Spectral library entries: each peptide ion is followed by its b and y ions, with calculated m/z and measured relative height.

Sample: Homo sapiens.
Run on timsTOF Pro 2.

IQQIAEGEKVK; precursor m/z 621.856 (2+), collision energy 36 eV
#1 242.150[385] (b(2))
#2 370.208[402] (b(3))
#3 374.276[536] (y(3))
#4 483.293[296] (b(4))
#5 560.340[720] (y(5))
#6 683.372[424] (b(6))
#7 689.383[452] (y(6))
#8 760.420[999] (y(7))
#9 873.504[608] (y(8))
#10 997.531[352] (b(9))
#11 1001.563[580] (y(9))
#12 1096.600[273] (b(10))
#13 1129.621[262] (y(10))

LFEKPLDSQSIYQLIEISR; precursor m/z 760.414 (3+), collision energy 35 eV
#1 375.235[311] (y(3))
#2 429.756[632] (y(7)++)
#3 504.278[571] (y(4))
#4 518.297[326] (b(4))
#5 529.779[693] (b(9)++)
#6 573.295[51] (b(10)++)
#7 617.362[693] (y(5))
#8 629.838[352] (b(11)++)
#9 728.434[209] (b(6))
#10 730.446[418] (y(6))
#11 775.398[449] (b(13)++)
#12 776.404[367] (y(13)++)
#13 831.940[316] (b(14)++)
#14 832.946[428] (y(14)++)
#15 843.461[240] (b(7))
#16 858.504[999] (y(7))
#17 881.473[438] (y(15)++)
#18 930.493[265] (b(8))
#19 1021.568[515] (y(8))
#20 1058.552[255] (b(9))
#21 1134.652[540] (y(9))
#22 1145.584[413] (b(10))
#23 1221.684[148] (y(10))
#24 1258.668[275] (b(11))
#25 1349.742[46] (y(11))
#26 1421.731[331] (b(12))

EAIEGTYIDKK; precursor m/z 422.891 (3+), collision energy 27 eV
#1 275.208[530] (y(2))
#2 333.695[840] (y(5)++)
#3 384.219[855] (y(6)++)
#4 390.235[999] (y(3))
#5 443.214[325] (b(4))
#6 477.251[295] (y(8)++)
#7 503.319[893] (y(4))
#8 533.793[651] (y(9)++)
#9 569.311[741] (y(10)++)
#10 666.382[462] (y(5))
#11 767.430[409] (y(6))
#12 824.451[605] (y(7))
#13 953.494[674] (y(8))

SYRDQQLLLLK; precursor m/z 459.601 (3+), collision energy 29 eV
#1 260.197[469] (y(2))
#2 373.281[392] (y(3))
#3 486.365[492] (y(4))
#4 522.231[500] (b(4))
#5 563.851[999] (y(9)++)
#6 599.449[622] (y(5))
#7 650.289[154] (b(5))
#8 727.508[661] (y(6))
#9 778.348[392] (b(6))
#10 1004.516[369] (b(8))

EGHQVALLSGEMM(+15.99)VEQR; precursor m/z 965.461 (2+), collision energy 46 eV
#1 303.178[590] (y(2))
#2 432.220[401] (y(3))
#3 452.189[287] (b(4))
#4 531.289[532] (y(4))
#5 551.257[761] (b(5))
#6 622.294[532] (b(6))
#7 735.378[672] (b(7))
#8 809.364[426] (y(6))
#9 848.462[606] (b(8))
#10 938.407[90] (y(7))
#11 992.516[164] (b(10))
#12 995.428[197] (y(8))
#13 1082.460[581] (y(9))
#14 1121.559[565] (b(11))
#15 1195.545[999] (y(10))
#16 1308.629[410] (y(11))
#17 1379.666[688] (y(12))
#18 1478.734[639] (y(13))

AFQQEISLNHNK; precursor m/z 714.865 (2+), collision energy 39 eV
#1 219.113[250] (b(2))
#2 261.156[482] (y(2))
#3 347.171[500] (b(3))
#4 398.215[369] (y(3))
#5 475.230[303] (b(4))
#6 512.258[220] (y(4))
#7 604.273[993] (b(5))
#8 625.342[559] (y(5))
#9 712.374[999] (y(6))
#10 804.389[315] (b(7))
#11 825.458[404] (y(7))
#12 954.500[476] (y(8))
#13 1082.559[749] (y(9))
#14 1168.575[161] (b(10))
#15 1210.617[244] (y(10))
#16 1357.686[339] (y(11))

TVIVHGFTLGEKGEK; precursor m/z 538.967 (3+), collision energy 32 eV
#1 201.123[560] (b(2))
#2 314.207[641] (b(3))
#3 333.177[508] (y(3))
#4 380.714[399] (y(7)++)
#5 413.276[202] (b(4))
#6 428.240[387] (b(8)++)
#7 461.272[404] (y(4))
#8 533.282[323] (y(10)++)
#9 550.335[797] (b(5))
#10 590.314[566] (y(5))
#11 601.812[999] (y(11)++)
#12 607.356[266] (b(6))
#13 647.336[416] (y(6))
#14 651.346[860] (y(12)++)
#15 707.888[618] (y(13)++)
#16 754.425[323] (b(7))
#17 757.422[502] (y(14)++)
#18 760.420[543] (y(7))
#19 855.472[277] (b(8))
#20 861.468[289] (y(8))
#21 1008.536[659] (y(9))
#22 1025.578[196] (b(10))
#23 1065.557[208] (y(10))
#24 1202.616[289] (y(11))

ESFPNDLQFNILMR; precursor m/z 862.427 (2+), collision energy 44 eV
#1 419.243[999] (y(3))
#2 532.328[776] (y(4))
#3 646.370[517] (y(5))
#4 690.273[517] (b(6))
#5 793.439[529] (y(6))
#6 803.357[964] (b(7))
#7 921.497[540] (y(7))
#8 1034.582[400] (y(8))
#9 1149.609[881] (y(9))
#10 1263.651[928] (y(10))
#11 1360.704[858] (y(11))

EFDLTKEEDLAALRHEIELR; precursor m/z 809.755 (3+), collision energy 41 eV
#1 288.203[933] (y(2))
#2 392.145[999] (b(3))
#3 530.330[421] (y(4))
#4 606.277[473] (b(5))
#5 660.891[953] (y(11)++)
#6 718.404[526] (y(12)++)
#7 734.372[414] (b(6))
#8 738.367[394] (b(13)++)
#9 782.926[605] (y(13)++)
#10 796.431[276] (y(6))
#11 847.447[519] (y(14)++)
#12 863.415[421] (b(7))
#13 911.495[486] (y(15)++)
#14 962.018[408] (y(16)++)
#15 992.457[480] (b(8))
#16 1018.560[447] (y(17)++)
#17 1076.074[375] (y(18)++)
#18 1107.484[289] (b(9))
#19 1362.642[243] (b(12))

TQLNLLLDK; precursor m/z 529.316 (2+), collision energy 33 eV
#1 230.114[206] (b(2))
#2 262.140[263] (y(2))
#3 343.198[271] (b(3))
#4 375.224[201] (y(3))
#5 457.241[300] (b(4))
#6 488.308[156] (y(4))
#7 570.325[251] (b(5))
#8 601.392[218] (y(5))
#9 683.409[193] (b(6))
#10 715.435[448] (y(6))
#11 828.519[999] (y(7))
#12 911.520[41] (b(8))
#13 956.578[308] (y(8))

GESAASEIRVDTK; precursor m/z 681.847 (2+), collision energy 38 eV
#1 248.160[937] (y(2))
#2 274.103[645] (b(3))
#3 345.140[489] (b(4))
#4 618.357[999] (y(5))
#5 632.252[510] (b(7))
#6 731.441[989] (y(6))
#7 745.336[958] (b(8))
#8 860.484[479] (y(7))
#9 947.516[999] (y(8))
#10 1000.506[937] (b(10))
#11 1018.553[958] (y(9))
#12 1089.590[687] (y(10))
#13 1115.533[645] (b(11))
#14 1176.622[614] (y(11))
#15 1216.580[520] (b(12))

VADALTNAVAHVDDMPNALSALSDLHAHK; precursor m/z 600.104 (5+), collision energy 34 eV
#1 284.172[257] (y(2))
#2 286.140[292] (b(3))
#3 355.209[301] (y(3))
#4 357.177[477] (b(4))
#5 404.209[225] (y(7)++)
#6 460.751[567] (y(8)++)
#7 470.261[347] (b(5))
#8 492.268[400] (y(4))
#9 532.280[437] (b(11)++)
#10 539.786[612] (y(10)++)
#11 571.309[112] (b(6))
#12 605.352[274] (y(5))
#13 685.352[481] (b(7))
#14 696.841[391] (b(14)++)
#15 720.379[301] (y(6))
#16 737.394[342] (y(14)++)
#17 756.389[347] (b(8))
#18 762.362[283] (b(15)++)
#19 807.411[999] (y(7))
#20 855.457[382] (b(9))
#21 920.495[643] (y(8))
#22 991.532[414] (y(9))
#23 1063.553[239] (b(11))
#24 1078.564[342] (y(10))
#25 1213.598[198] (y(23)++)
#26 1262.685[283] (y(12))
#27 1321.648[230] (b(26)++)
#28 1392.675[99] (b(14))

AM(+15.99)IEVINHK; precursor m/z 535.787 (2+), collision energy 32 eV
#1 284.172[663] (y(2))
#2 398.215[477] (y(3))
#3 511.299[769] (y(4))
#4 560.275[734] (b(5))
#5 610.367[884] (y(5))
#6 739.410[999] (y(6))
#7 787.402[80] (b(7))
#8 852.494[442] (y(7))
#9 924.461[575] (b(8))